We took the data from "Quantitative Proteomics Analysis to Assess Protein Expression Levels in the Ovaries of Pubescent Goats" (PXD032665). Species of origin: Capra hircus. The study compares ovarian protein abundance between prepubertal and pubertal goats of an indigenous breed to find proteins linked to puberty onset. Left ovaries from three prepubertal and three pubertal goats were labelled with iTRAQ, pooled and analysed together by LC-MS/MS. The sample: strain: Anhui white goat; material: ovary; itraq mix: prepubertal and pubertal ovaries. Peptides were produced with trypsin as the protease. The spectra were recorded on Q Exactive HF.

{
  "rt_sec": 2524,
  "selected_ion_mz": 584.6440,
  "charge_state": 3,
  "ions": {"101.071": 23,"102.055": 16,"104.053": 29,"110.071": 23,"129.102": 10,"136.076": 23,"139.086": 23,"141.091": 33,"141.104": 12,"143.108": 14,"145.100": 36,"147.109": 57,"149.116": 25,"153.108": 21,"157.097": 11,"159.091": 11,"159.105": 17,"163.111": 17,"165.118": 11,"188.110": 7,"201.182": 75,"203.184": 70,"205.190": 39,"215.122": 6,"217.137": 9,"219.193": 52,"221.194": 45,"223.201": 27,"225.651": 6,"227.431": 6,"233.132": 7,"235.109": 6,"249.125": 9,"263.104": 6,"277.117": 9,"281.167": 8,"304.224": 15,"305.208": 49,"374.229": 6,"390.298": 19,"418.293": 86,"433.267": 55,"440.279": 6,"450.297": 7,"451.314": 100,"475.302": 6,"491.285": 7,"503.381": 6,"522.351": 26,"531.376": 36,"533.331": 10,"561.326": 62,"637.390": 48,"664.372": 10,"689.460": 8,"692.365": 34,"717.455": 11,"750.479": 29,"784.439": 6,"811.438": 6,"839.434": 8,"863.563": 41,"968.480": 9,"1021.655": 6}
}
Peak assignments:
ion	m/z
y(1)+ +K[iTRAQ8plex]	451.314
y(2)+ +A	522.351
y(4)+ +FD	784.439
b(1)+ +[iTRAQ8plex]-Q	433.267
b(2)+ +Q	561.326
b(3)+ +M	692.365
b(4)+ +F	839.434
b(5)+ +E	968.480
a(2)+	533.331
a(3)+	664.372
a(4)+	811.438
imm. Q	101.071
imm. E	102.055
imm. M	104.053
tag ion	305.208
Putative peptide: [iTRAQ8plex]-QQMFEFDAK[iTRAQ8plex], probability 99%
Modifications: an iTRAQ 8-plex tag on the N-terminus and an iTRAQ 8-plex tag on K9 | Calculated monoisotopic mass: 1750.9174 Da | Precursor error: -4.1 ppm | Intensity explained: 29% | Cleavages seen: 7 of 8